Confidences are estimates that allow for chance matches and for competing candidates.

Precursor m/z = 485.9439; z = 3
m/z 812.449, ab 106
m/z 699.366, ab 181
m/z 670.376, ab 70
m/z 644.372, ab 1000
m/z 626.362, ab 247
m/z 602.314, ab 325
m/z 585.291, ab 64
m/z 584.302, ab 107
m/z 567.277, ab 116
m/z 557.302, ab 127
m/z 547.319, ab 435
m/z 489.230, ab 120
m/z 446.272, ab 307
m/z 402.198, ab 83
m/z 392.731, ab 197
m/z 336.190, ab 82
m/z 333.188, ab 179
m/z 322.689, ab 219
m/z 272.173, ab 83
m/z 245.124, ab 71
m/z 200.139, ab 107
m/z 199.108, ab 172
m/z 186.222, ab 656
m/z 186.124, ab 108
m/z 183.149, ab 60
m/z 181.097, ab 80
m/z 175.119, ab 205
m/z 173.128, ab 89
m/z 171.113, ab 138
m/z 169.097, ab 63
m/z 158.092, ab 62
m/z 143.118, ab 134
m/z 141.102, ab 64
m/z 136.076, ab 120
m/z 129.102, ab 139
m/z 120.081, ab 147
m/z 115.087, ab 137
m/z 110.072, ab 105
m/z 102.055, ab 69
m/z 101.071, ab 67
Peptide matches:
#1 [Carbamidomethyl]-LSTKDPLPTIASR	80%
#2 LSTK[Carbamidomethyl]DPLPTIASR	5%
#3 something unlisted	15%
Protein's organism: Homo sapiens
Observed mass: 1454.810 Da
Peak identities (first sequence): a1 = 143.12; y1-NH3 = 158.09; b1 = 171.11; y1 = 175.12; int(PT-H2O) = 181.10; int(PT) = 199.11; y2-NH3 = 245.12; y6(2+) = 322.69; y3 = 333.19; y4 = 446.27; y5 = 547.32; b5-H2O = 584.30; b5-NH3 = 585.29; b5 = 602.31; y6-H2O = 626.36; y6 = 644.37; b6 = 699.37; b7 = 812.45

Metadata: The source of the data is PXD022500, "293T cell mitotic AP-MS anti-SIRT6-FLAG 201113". Sample from Homo sapiens. Sample conditions: strain: HEK293T; material: cells; treatment: paclitaxel (mitotic arrest); time: mitosis; medium: DMEM with 10% fetal bovine serum; extract: anti-FLAG immunoprecipitation, in-gel digest. Proteins were subjected to digestion with trypsin. The measurements used Q Exactive HF as the mass spectrometer and HCD for fragmentation.